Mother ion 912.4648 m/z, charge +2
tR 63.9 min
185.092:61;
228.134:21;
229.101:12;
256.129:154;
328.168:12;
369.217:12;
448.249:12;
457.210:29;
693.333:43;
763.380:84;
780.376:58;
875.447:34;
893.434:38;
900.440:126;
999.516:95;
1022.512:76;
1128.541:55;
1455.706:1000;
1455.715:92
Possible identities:
#1 [+42.0106]-AAAIPMVEVHSIETGEK (prob. 90%)
Modifications: acetylation on the N-terminus
Chemical formula: C79H130N20O27S
Error: +0.8 ppm
From protein: Large ribosomal subunit protein uL4 C-terminal domain-containing protein (CHLRE_09g397697v5, A8J0I0)
Position in protein: 2-18
Species: Chlamydomonas reinhardtii
Neutral mass: 1822.915 Da
Order taken from the database: A1-A2, P5-V7, S11-K17
Explained peaks:
b_2 185.092
a_3 228.134
b_3 256.129
int PMV 328.168
b_4 369.217
b_5-H2O 448.249
int PMVE 457.210
y_7 763.380
y_8 900.440
y_9 999.516
y_10 1128.541
y_13 1455.715

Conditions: organism=Chlamydomonas reinhardtii. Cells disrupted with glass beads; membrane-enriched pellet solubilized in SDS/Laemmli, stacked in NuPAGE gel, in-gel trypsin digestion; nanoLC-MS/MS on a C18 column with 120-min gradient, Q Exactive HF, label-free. Sample details: material: cells, membrane-enriched pellet; treatment: control (UV-B blocked); time: 16 h; medium: High Salt Medium. Peptides were produced with trypsin as the protease. Measurements were performed with Q Exactive HF as the instrument.